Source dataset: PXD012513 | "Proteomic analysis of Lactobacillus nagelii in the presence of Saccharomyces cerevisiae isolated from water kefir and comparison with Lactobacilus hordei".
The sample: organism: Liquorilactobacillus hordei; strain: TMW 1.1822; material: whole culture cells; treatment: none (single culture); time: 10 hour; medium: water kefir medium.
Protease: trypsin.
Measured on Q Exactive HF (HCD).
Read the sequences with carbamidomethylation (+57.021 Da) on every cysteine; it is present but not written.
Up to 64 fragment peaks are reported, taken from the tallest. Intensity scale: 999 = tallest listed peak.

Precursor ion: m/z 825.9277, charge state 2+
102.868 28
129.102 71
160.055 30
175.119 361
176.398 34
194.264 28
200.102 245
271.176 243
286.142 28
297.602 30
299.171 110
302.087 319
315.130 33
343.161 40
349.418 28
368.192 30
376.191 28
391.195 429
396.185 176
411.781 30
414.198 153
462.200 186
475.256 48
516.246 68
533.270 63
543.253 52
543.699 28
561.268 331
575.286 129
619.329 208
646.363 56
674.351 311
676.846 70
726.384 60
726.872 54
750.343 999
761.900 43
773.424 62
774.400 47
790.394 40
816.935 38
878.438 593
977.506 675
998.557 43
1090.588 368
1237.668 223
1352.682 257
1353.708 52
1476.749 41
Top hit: AGAVDFIVKPFDTDR [0.99]
Modified residues: none; Formula: C75H115N19O23; Theoretical neutral mass: 1649.8413 Da; Protein: Two-component system chemotaxis family response regulator CheY (cheY, A0A0A7RHJ6); Organism: Liquorilactobacillus hordei
Fragment assignments: y1 175.119, b3 200.102, a4 271.176, internal AVD 286.142, b4 299.171, internal GAVD 343.161, y3 391.195, b5-18 396.185, b5 414.198, internal VDFI 475.256, a6 533.270, b6-18 543.253, b6 561.268, y10^2+ 619.329, b7 674.351, y11^2+ 676.846, y12^2+ 726.384, y6 750.343, y13^2+ 761.900, b8 773.424, y7 878.438, y8 977.506, b10 998.557, y9 1090.588, y10 1237.668, y11 1352.682, b14 1476.749